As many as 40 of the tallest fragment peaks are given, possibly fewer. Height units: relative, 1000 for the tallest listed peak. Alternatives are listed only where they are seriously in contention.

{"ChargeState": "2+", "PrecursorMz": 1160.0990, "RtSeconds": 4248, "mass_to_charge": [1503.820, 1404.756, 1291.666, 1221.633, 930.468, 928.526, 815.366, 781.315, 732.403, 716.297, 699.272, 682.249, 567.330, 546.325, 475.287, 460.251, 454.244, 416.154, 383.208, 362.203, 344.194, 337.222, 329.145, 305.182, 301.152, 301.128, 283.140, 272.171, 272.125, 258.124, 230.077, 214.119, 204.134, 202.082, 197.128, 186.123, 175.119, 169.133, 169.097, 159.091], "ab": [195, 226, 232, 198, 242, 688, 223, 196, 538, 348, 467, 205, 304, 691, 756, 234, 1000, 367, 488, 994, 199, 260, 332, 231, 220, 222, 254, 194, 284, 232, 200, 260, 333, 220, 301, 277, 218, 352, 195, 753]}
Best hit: VSNWDNVVLAYEPVWAIGTGK selected as M+1
Assignment confidence: 90%
Precursor neutral mass: 2318.183 Da (M+1 peak)
Fragment annotation: 159.091 = imm. W | 169.097 = b2-H2O+ | 169.133 = int. PV-CO | 186.123 = y2-H2O+ | 197.128 = int. PV | 202.082 = int. SN | 204.134 = y2+ | 214.119 = int. NV | 230.077 = int. DN | 258.124 = int. WA | 283.140 = b3-H2O+ | 301.128 = int. NW | 301.152 = b3+ | 305.182 = y3+ | 329.145 = int. DNV | 344.194 = y4-H2O+ | 362.203 = y4+ | 383.208 = int. PVW | 416.154 = int. NWD | 454.244 = int. PVWA | 475.287 = y5+ | 546.325 = y6+ | 567.330 = int. PVWAI | 699.272 = b6-NH3+ | 716.297 = b6+ | 732.403 = y7+ | 815.366 = b7+ | 928.526 = y9+ | 1291.666 = y12+ | 1404.756 = y13+ | 1503.820 = y14+

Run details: Peptides were produced with trypsin as the protease. Fragmented by HCD.